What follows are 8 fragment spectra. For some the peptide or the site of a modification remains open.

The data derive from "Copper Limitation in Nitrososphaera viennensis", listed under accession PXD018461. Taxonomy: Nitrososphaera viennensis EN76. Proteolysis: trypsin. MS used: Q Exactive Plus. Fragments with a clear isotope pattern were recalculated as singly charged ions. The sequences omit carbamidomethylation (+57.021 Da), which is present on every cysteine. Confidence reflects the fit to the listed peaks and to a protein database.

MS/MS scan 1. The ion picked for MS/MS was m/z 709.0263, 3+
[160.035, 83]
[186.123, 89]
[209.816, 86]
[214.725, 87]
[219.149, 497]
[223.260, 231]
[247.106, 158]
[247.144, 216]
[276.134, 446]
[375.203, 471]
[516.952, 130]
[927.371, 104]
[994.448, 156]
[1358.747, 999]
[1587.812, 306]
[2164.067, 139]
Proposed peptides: {"VFQYPLVNAVCHNGHELK": "60%", "another sequence or form": "40%"}
Measured neutral mass: 2124.057 Da
Marked peaks: 219.149 (a(2)); 375.203 (b(3)); 1587.812 (y(14)); 247.144 (b(2)); 994.448 (y(8))

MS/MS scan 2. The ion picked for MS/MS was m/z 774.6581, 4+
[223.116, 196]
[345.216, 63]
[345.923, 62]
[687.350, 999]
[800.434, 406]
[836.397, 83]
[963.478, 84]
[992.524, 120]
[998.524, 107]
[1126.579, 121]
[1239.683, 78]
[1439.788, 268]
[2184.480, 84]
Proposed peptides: {"KCDLGIIANQSEDIVSLLQGAGLDKYFK": "60%", "another sequence or form": "40%"}
Measured neutral mass: 3094.603 Da
Marked peaks: 687.350 (b(6)); 800.434 (b(7)); 1439.788 (y(13)); 1126.579 (y(10)); 998.524 (y(9)); 1239.683 (y(11))

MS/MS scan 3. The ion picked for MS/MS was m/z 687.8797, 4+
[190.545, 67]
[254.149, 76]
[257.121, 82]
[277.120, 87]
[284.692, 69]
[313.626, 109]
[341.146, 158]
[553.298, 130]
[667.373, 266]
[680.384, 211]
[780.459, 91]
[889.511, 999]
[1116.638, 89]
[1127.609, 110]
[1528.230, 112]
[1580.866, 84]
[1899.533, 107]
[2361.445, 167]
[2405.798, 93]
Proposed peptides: {"VKPDQVIFEAYVTAANLPLAKEGFK": "90%"}
Formula: C129H202N30O36
Taxon: Nitrososphaera viennensis
Measured neutral mass: 2747.490 Da
Marked peaks: 889.511 (y(8)); 667.373 (b(6)); 680.384 (y(13)++); 341.146 (internal PDQ); 553.298 (internal PDQVI); 1127.609 (b(10)); 780.459 (b(7)); 1116.638 (y(10)); 257.121 (internal AAN)

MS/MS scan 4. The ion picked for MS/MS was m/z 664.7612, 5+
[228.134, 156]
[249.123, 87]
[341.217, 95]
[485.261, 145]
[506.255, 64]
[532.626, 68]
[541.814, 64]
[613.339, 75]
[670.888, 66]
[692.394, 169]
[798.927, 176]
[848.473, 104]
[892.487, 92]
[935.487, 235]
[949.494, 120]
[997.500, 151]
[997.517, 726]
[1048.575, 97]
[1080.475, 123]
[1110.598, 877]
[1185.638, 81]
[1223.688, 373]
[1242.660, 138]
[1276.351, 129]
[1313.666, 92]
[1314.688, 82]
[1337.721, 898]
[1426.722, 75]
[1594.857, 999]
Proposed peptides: {"KNRGDGGVGGVIINISSTPAIAGHVEGAPYTLAK": "90%"}
Formula: C145H239N43O46
Taxon: Nitrososphaera viennensis
Measured neutral mass: 3318.770 Da
Marked peaks: 1594.857 (y(16)); 1337.721 (b(14)); 1110.598 (b(12)); 997.517 (b(11)); 1223.688 (b(13)); 935.487 (y(19)++); 692.394 (y(6)); 228.134 (internal IN); 1242.660 (y(12)); 949.494 (y(9)); 848.473 (y(17)++); 1048.575 (y(10)); 341.217 (internal IIN); 1313.666 (y(13)); 1314.688 (b(28)++); 1185.638 (y(11))

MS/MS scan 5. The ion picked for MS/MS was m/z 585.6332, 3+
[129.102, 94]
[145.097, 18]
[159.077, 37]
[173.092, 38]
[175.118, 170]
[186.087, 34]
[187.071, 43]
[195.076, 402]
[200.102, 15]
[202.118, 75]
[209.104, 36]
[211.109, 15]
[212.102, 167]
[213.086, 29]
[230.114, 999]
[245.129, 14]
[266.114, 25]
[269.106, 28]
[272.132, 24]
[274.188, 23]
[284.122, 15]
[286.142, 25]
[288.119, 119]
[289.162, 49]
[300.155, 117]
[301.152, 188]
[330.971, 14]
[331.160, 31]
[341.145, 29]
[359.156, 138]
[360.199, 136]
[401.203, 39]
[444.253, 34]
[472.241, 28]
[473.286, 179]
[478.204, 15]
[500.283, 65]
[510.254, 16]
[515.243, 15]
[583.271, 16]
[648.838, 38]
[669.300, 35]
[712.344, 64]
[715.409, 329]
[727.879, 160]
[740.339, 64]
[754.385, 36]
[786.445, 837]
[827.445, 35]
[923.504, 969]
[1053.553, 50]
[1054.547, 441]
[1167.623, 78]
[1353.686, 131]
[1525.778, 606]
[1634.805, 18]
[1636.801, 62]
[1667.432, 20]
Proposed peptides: {"TQATGELMHAELLANR": "99%"}
Formula: C73H123N23O25S
Taxon: Nitrososphaera viennensis
Measured neutral mass: 1753.878 Da
Marked peaks: 230.114 (b(2)); 923.504 (y(8)); 786.445 (y(7)); 1525.778 (y(14)); 1054.547 (y(9)); 715.409 (y(6)); 301.152 (b(3)); 473.286 (y(4)); 175.118 (y(1)); 212.102 (b(2)-H2O); 727.879 (y(13)++); 359.156 (internal ATGE); 360.199 (y(3)); 1353.686 (y(12)); 288.119 (internal TGE); 300.155 (internal GEL); 1167.623 (y(10)); 202.118 (a(2)); 1636.801 (y(15)-NH3); 289.162 (y(2)); 187.071 (internal GE); 401.203 (internal TGEL); 173.092 (internal AT); 648.838 (y(11)++); 159.077 (internal TG); 754.385 (y(14)-H2O++); 209.104 (internal HA); 186.087 (internal AN); 213.086 (b(2)-NH3); 269.106 (internal MH); 272.132 (y(2)-NH3); 145.097 (internal AT-CO); 284.122 (b(3)-NH3); 200.102 (internal QA)

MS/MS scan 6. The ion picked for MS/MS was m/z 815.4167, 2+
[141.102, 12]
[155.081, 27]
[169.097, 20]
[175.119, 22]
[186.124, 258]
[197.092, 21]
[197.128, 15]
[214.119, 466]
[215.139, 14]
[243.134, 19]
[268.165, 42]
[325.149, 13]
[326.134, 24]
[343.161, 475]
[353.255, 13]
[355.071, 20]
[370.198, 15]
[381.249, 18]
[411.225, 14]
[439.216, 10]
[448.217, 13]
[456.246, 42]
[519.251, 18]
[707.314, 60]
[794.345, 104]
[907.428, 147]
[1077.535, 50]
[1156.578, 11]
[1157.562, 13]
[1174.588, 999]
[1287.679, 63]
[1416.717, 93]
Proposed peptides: {"NVELPGILSGMAGSER": "99%"}
Formula: C68H116N20O24S
Taxon: Nitrososphaera viennensis
Measured neutral mass: 1628.819 Da
Marked peaks: 1174.588 (y(12)); 343.161 (b(3)); 214.119 (b(2)); 186.124 (a(2)); 907.428 (y(9)); 794.345 (y(8)); 1416.717 (y(14)); 1287.679 (y(13)); 707.314 (y(7)); 1077.535 (y(11)); 456.246 (b(4)); 268.165 (internal LPG); 155.081 (internal PG); 326.134 (b(3)-NH3); 175.119 (y(1)); 197.092 (b(2)-NH3); 243.134 (internal EL); 381.249 (internal LPGI); 519.251 (y(5)); 215.139 (internal EL-CO); 325.149 (b(3)-H2O); 1157.562 (y(12)-NH3); 448.217 (y(4)); 1156.578 (y(12)-H2O); 439.216 (b(4)-NH3)

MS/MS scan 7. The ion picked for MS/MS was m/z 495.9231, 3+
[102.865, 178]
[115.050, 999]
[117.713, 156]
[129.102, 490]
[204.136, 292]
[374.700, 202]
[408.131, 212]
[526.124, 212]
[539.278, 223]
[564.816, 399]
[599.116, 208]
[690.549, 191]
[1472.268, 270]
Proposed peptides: {"GGGGEPSGELADAIKK": "60%", "another sequence or form": "40%"}
Measured neutral mass: 1484.747 Da
Marked peaks: 115.050 (b(2)); 129.102 (y(1)-H2O); 564.816 (y(11)++)

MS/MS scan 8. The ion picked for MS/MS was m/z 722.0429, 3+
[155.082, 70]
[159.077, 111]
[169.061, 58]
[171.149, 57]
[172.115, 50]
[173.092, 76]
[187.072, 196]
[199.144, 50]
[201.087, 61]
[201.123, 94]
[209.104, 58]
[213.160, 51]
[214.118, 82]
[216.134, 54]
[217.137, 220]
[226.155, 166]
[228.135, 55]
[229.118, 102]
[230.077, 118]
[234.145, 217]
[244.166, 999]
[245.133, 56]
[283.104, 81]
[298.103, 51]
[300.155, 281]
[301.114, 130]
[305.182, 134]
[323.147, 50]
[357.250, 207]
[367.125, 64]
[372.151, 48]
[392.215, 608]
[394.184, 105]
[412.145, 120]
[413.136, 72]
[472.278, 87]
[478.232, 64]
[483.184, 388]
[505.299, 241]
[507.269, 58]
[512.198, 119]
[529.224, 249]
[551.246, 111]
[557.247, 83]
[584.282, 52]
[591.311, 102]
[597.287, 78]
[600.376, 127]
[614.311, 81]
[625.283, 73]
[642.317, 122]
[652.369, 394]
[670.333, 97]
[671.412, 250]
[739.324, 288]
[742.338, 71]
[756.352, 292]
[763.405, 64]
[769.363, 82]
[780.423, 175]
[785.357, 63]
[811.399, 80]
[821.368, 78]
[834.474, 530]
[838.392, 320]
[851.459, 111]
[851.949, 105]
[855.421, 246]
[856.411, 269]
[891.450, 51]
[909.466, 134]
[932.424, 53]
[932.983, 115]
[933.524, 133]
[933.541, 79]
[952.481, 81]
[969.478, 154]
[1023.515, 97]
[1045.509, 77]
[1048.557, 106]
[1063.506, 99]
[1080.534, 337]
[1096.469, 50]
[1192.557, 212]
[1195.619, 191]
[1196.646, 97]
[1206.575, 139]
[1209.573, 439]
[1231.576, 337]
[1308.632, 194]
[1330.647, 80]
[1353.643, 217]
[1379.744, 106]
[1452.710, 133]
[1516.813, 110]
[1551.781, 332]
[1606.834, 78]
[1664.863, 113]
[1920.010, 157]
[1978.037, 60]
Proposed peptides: {"ADLYGQHAIFDVYAKDLPK": "99%"}
Formula: C101H150N24O29
Taxon: Nitrososphaera viennensis
Measured neutral mass: 2163.107 Da
Marked peaks: 244.166 (y(2)); 834.474 (y(7)); 1231.576 (b(11)); 838.392 (b(8)-H2O); 300.155 (b(3)); 671.412 (y(6)); 357.250 (y(3)); 187.072 (b(2)); 1195.619 (y(10)); 226.155 (y(2)-H2O); 969.478 (b(9)); 600.376 (y(5)); 932.983 (y(16)++); 159.077 (a(2)); 851.459 (y(15)++); 1516.813 (y(13)); 1379.744 (y(12)); 1048.557 (y(9)); 394.184 (internal GQHA); 472.278 (y(4)); 1330.647 (b(12)); 933.541 (y(8)); 478.232 (internal YAKD); 785.357 (b(7)); 1978.037 (y(17)); 169.061 (b(2)-H2O); 323.147 (internal GQH)